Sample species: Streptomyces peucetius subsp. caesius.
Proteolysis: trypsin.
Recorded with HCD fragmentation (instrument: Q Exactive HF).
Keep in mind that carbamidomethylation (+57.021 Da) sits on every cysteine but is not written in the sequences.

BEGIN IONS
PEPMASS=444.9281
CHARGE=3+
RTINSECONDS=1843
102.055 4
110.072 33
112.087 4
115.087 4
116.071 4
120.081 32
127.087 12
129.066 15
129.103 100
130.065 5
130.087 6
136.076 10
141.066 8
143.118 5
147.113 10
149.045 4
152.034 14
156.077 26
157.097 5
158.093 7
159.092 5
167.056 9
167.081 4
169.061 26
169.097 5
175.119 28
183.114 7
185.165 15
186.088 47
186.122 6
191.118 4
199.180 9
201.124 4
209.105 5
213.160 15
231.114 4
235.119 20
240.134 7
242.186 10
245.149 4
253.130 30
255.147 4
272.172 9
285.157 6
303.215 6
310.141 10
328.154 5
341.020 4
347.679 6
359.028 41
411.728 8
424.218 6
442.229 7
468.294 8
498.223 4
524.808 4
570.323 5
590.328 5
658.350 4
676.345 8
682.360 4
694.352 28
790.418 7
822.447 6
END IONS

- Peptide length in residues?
  It has 13 residues.

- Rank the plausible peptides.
  * GQVIIKPGSVTPH 99%

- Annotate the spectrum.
  b2 = 186.088; Imm-H = 110.072; y2 = 253.130; y7 = 694.352; y1 = 156.077; b2-17 = 169.061; y2-18 = 235.119; y7-18 = 676.345; y8(2+) = 411.728; internal-PGSVT = 442.229; a2 = 158.093; y8 = 822.447; y7(2+) = 347.679; b3 = 285.157; y10(2+) = 524.808

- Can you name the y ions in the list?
  y1, y2, y7, y8 and y10.

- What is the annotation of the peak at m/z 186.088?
  m/z 186.088 is labelled b2, which refers to the first 2 residues (GQ), charge 1+.

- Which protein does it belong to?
  Elongation factor Tu (tuf, A0ABY6ICY7), residues 293 to 305.

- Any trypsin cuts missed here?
  No missed cleavages.